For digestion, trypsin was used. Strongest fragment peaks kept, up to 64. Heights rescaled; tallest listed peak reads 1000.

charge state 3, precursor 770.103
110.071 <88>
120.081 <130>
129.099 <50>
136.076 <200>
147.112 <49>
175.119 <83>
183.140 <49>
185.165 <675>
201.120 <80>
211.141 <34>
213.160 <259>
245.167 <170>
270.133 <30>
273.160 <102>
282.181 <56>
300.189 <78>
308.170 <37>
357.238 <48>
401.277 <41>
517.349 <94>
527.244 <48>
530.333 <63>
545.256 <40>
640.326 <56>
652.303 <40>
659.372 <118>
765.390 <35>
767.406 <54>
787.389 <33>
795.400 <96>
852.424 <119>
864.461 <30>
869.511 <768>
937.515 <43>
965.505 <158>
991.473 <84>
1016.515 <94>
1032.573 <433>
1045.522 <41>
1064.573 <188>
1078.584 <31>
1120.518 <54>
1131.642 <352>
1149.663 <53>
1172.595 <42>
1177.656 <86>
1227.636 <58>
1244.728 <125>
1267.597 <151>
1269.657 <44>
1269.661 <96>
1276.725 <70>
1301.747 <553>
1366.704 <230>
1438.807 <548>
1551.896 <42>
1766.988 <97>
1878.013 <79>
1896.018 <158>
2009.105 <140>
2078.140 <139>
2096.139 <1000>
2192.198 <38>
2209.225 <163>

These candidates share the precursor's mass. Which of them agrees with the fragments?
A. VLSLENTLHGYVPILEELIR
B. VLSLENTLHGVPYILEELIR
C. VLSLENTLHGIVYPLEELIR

Choose C, VLSLENTLHGIVYPLEELIR.

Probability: 99%
Fragment assignments: 175.119 = y1 | 530.333 = y4 | 659.372 = y5 | 869.511 = y7 | 1032.573 = y8 | 1131.642 = y9 | 1244.728 = y10 | 1301.747 = y11 | 1438.807 = y12 | 1551.896 = y13 | 1766.988 = y15 | 1896.018 = y16 | 2009.105 = y17 | 2096.139 = y18 | 2209.225 = y19 | 213.160 = b2 | 300.189 = b3 | 1064.573 = b10 | 1177.656 = b11 | 1276.725 = b12 | 1878.013 = y16-H2O | 2078.140 = y18-H2O | 2192.198 = y19-NH3 | 282.181 = b3-H2O | 185.165 = a2 | 1149.663 = a11 | 308.170 = internal LHG | 110.071 = H immonium | 136.076 = Y immonium